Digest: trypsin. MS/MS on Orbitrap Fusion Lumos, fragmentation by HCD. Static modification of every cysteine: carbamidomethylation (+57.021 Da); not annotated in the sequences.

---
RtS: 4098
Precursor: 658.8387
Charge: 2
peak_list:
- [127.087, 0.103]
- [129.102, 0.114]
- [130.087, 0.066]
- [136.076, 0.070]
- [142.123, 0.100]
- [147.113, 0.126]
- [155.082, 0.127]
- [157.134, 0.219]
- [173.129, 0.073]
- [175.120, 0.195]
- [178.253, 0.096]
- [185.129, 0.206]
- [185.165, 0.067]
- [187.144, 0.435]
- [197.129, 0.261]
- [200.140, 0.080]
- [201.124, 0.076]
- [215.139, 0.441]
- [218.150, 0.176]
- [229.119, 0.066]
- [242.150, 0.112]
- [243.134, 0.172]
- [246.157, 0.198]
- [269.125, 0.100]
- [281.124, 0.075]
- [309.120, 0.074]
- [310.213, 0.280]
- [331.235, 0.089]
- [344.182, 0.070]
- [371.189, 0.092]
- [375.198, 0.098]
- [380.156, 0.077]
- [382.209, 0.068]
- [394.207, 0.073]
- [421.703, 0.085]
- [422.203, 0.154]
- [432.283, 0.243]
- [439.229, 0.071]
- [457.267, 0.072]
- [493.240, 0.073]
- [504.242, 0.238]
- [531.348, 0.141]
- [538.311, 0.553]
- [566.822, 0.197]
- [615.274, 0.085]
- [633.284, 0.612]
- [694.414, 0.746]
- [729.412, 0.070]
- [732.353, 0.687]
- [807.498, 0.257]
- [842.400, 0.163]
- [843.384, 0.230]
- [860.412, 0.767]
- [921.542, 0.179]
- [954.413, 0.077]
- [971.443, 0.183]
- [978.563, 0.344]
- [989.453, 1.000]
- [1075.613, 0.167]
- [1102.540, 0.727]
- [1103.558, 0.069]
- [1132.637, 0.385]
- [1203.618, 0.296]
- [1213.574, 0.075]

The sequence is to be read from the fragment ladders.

In neutral form, the 2+ precursor at m/z 658.8387 has a mass of 1315.663 Da.

The y ladder begins at 19.018 (water plus a proton) and is read from the C-terminus:
y1 175.120: +156.102 = R
y2 246.157: +71.037 = A
y3 375.198: +129.041 = E
y4 504.242: +129.044 = E
y5 633.284: +129.042 = E
y6 732.353: +99.069 = V
y7 860.412: +128.059 = Q
y8 989.453: +129.041 = E
y9 1102.540: +113.087 = L/I
Whole peptide (MH+) minus the last y ion: 214.13 = a gap that fits L/I + T (order open)

Series: b; read from: N-terminus; start: a proton (1.007):
b2 215.139: +214.132 = a gap that fits L/I + T (order open)
b4 457.267: +242.128 = a gap that fits E + L/I, or K + N (order open)

The steps fix <214.132>LEQVEEEAR, where a mass stands for residues that they leave open. L is written for L/I.

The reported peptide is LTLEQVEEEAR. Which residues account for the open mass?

214.132 = LT (calculated 214.132)
Total: 1315.662 Da calculated, 1315.663 Da from the precursor.

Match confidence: very high, 99%
Ion assignments:
mz,ion
989.453,y8
860.412,y7
1102.540,y9
732.353,y6
633.284,y5
215.139,b2
187.144,a2
310.213,b3-H2O
197.129,b2-H2O
504.242,y4
843.384,y7-NH3
246.157,y2
175.120,y1
971.443,y8-H2O
243.134,int(LE)
842.400,y7-H2O
375.198,y3
615.274,y5-H2O
421.703,y7-H2O²⁺
201.124,int(VE-CO)
457.267,b4
344.182,int(TLE)
229.119,int(VE)
Likely interfering peptide: IAGPGNIYVTLAK (2+, m/z 658.88): y1 147.113, b2 185.129, y2 218.150, b3 242.150, y3 331.235, y4 432.283, y5 531.348, y6 694.414, y7 807.498, y8 921.542, y9 978.563, y10 1075.613, y11 1132.637